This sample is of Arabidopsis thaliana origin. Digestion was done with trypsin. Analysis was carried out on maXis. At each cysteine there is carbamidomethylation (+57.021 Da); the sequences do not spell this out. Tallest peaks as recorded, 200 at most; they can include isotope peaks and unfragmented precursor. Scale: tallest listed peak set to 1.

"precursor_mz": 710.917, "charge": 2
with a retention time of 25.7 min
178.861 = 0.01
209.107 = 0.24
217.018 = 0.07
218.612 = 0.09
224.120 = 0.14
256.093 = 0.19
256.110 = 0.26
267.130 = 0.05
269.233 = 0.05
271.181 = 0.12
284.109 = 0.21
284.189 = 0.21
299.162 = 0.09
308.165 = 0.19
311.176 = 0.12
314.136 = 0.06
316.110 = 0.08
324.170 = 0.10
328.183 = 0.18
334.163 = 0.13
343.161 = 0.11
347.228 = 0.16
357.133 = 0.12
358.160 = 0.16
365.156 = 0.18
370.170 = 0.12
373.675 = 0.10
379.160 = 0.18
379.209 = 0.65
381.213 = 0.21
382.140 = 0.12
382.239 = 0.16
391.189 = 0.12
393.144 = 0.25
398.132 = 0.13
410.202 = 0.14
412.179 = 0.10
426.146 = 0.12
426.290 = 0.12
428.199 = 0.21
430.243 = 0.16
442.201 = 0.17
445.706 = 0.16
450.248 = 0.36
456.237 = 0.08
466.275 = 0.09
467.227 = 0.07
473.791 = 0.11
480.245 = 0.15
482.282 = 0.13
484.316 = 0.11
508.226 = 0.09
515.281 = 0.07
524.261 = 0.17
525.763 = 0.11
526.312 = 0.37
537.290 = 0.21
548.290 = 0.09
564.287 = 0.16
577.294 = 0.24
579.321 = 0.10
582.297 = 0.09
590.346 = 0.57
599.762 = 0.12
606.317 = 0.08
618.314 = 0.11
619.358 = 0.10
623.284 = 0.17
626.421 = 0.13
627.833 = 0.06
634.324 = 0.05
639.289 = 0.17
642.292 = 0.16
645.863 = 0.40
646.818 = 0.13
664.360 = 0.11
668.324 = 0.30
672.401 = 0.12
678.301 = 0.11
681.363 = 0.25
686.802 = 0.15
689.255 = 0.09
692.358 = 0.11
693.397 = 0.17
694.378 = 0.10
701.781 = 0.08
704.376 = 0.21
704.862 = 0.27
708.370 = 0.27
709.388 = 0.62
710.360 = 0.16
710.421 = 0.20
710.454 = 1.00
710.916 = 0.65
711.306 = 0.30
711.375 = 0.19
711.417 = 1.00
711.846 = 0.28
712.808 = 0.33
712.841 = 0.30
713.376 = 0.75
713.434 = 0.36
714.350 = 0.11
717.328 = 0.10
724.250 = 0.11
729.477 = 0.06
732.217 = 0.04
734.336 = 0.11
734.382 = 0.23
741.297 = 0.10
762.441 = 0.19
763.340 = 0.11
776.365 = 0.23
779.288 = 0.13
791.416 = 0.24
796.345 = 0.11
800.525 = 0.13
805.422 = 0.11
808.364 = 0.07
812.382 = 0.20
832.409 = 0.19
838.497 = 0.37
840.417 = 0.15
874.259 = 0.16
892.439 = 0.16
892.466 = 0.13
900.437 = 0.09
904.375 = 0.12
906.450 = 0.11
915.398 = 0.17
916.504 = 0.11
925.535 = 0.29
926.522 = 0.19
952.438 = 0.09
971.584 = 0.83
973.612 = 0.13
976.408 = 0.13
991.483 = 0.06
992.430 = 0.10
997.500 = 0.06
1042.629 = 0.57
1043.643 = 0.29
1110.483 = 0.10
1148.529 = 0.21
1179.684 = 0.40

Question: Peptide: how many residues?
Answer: 14 residues in total.

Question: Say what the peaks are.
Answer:
347.228,y_3 +TVK
729.477,y_7
800.525,y_8 +A
971.584,y_10 +NG
1042.629,y_11 +A
1179.684,y_12 +H
590.346,y_12++
379.209,b_3 +LQH
450.248,b_4 +A
564.287,b_5 +N
692.358,b_7 +GA
791.416,b_8 +V
645.863,y_13-NH3++
579.321,b_12-H2O++
710.916,precursor++
711.417,precursor++ 13C

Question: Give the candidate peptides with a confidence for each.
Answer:
  LQHANGAVVLATVK - almost certain

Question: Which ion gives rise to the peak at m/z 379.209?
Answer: Peak m/z 379.209 -> b_3: the first 3 residues (LQH), charge 1+.

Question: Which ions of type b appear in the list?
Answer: b3, b4, b5, b7 and b8.